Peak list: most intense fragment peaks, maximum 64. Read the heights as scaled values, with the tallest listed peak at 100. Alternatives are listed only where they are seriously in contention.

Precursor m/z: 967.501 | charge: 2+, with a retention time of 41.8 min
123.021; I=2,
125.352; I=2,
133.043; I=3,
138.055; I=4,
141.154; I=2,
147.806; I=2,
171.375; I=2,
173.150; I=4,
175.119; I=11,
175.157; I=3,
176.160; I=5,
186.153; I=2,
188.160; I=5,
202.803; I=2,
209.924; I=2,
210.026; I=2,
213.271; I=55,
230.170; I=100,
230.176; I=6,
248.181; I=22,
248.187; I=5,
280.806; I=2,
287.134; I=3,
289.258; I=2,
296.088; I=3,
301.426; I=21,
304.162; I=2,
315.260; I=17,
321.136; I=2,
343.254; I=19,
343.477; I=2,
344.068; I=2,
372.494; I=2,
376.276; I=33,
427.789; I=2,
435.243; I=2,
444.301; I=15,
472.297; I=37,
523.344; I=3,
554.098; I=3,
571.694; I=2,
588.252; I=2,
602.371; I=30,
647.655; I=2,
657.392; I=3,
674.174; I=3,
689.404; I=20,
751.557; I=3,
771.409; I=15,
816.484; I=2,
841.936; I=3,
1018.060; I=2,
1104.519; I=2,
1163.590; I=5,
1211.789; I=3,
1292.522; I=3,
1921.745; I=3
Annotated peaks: imm(C(cam)) = 133.043; intact tag = 230.170; a1 = 315.260; b1 = 343.254; y1 = 376.276; a2 = 444.301; b2 = 472.297; y3 = 602.371; y4 = 689.404; b5 = 771.409; y9 = 1163.590
Suggested sequence: (tmt)-LEPSDGGSC(cam)ISPEK(tmt)
Match confidence: strong, 90%
Modified residues: a TMT 6/10/11-plex tag on the N-terminus, carbamidomethylation on C9 and a TMT 6/10/11-plex tag on K14
Elemental formula: C76[13C]8H138N18[15N]2O29S
Theoretical neutral mass: 1932.9868 Da
Share of listed intensity explained: 57%
Backbone bonds with an ion: 6 of 13
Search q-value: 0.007
Protein: MKIAA0297 protein (Tecpr2, Q6ZQE1)
Taxon: Mus musculus

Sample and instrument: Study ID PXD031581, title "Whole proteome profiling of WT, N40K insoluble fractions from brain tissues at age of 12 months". The sample derives from Mus musculus. Sample conditions: run type: fraction series; material: hippocampus; time: 12 months of age; extract: RIPA-insoluble fraction (8 M urea, 2% SDS); tmt mix: wild type and N40K transgenic; fraction: 32. For digestion, trypsin was used. The instrument was Q Exactive HF, and the fragmentation method was HCD.